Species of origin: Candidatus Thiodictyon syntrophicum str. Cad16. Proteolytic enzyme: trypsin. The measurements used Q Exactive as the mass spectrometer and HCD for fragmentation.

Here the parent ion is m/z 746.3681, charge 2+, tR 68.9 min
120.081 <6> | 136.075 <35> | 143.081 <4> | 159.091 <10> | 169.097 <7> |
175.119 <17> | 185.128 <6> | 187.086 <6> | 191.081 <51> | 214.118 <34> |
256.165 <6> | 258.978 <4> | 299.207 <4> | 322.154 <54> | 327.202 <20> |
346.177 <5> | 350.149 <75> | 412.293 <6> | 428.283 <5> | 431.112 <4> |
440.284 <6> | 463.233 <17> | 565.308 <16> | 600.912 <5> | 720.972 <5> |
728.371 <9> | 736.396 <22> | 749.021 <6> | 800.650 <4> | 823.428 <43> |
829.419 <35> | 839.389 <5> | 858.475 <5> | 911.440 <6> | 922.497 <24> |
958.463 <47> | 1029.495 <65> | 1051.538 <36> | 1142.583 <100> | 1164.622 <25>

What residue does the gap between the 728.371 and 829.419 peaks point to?
The gap amounts to 101.048; the matching residue is threonine (T) at residue mass 101.048.

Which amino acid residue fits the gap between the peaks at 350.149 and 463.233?
Taking the difference yields 113.084, in agreement with leucine or isoleucine (L/I), residue mass 113.084.

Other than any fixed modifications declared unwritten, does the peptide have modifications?
No modification to report.

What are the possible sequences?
{"YWLAETYYVQR": "99%"}

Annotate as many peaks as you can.
- 175.119: y1
- 565.308: y4
- 728.371: y5
- 829.419: y6
- 958.463: y7
- 1029.495: y8
- 1142.583: y9
- 350.149: b2
- 463.233: b3
- 322.154: a2
- 185.128: internal LA
- 136.075: imm(Y)
- 159.091: imm(W)